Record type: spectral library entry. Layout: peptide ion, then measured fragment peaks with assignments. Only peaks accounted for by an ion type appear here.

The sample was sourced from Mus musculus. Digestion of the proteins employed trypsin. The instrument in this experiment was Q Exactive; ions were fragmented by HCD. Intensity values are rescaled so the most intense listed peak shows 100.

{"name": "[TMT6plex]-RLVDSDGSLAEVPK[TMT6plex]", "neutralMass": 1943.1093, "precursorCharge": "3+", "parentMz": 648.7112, "mz": [102.056,201.087,230.170,237.168,357.229,376.276,458.259,473.329,486.769,521.281,521.782,530.285,572.398,577.823,586.828,622.346,686.868,713.450,772.476,915.510,1041.553,1059.565], "intensity": [4,5,92,12,23,58,23,100,4,9,11,17,6,7,15,13,10,7,4,5,6,5], "ann": ["E immonium","int. AE","tag ion","y(2)++","b(4)++","y(1)","b(6)++","y(2)","b(7)++","b(8)-H2O++","b(8)-H2O++ M+1","b(8)++","y(3)","b(9)-H2O++","b(9)++","b(10)++","b(11)++","b(4)","y(5)","b(6)","b(8)-H2O","b(8)"]}
Match probability: 99%

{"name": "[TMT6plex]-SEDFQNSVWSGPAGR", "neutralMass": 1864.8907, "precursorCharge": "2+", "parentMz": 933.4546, "mz": [120.081,155.082,157.108,158.093,159.092,175.119,215.114,226.119,230.170,232.140,289.208,317.203,400.232,418.250,440.226,446.245,457.253,544.284,561.272,708.339,730.364,829.428,836.397,916.460,924.948,950.446,1019.457,1030.499,1037.473,1038.468,1305.626], "intensity": [19,6,5,17,10,58,7,5,100,5,16,39,5,7,6,26,8,18,97,19,19,6,19,6,8,18,5,8,5,6,17], "ann": ["F immonium","int. GP","y(1)-H2O","y(1)-NH3","W immonium","y(1)","y(2)-NH3","int. GPA","tag ion","y(2)","a(1)","b(1)","y(4)","a(2)","y(5)-NH3","b(2)","y(5)","y(6)","b(3)","b(4)","y(7)","y(8)","b(5)","y(9)","parent-NH3++","b(6)","b(7)-H2O","y(10)","b(7)","b(7) M+1","y(12)"]}
Match probability: 99%

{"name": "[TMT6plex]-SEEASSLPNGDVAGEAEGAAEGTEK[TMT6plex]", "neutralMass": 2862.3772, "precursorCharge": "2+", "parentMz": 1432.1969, "mz": [212.103,230.170,289.207,317.201,376.276,384.152,418.250,446.245,505.319,547.293,575.288,618.329,646.325,663.387,705.358,715.345,733.358,792.391,802.377,820.387,863.462,905.476,915.459,933.471,991.526,1191.605,1448.696], "intensity": [9,100,14,13,64,24,23,64,25,45,95,8,59,40,23,29,29,13,83,65,22,22,37,33,30,8,12], "ann": ["int. PN","tag ion","a(1)","b(1)","y(1)","int. PNGD","a(2)","b(2)","y(2)","a(3)","b(3)","a(4)","b(4)","y(4)","a(5)","b(5)-H2O","b(5)","a(6)","b(6)-H2O","b(6)","y(6)","a(7)","b(7)-H2O","b(7)","y(8)","y(10)","y(13)"]}
Match probability: 99%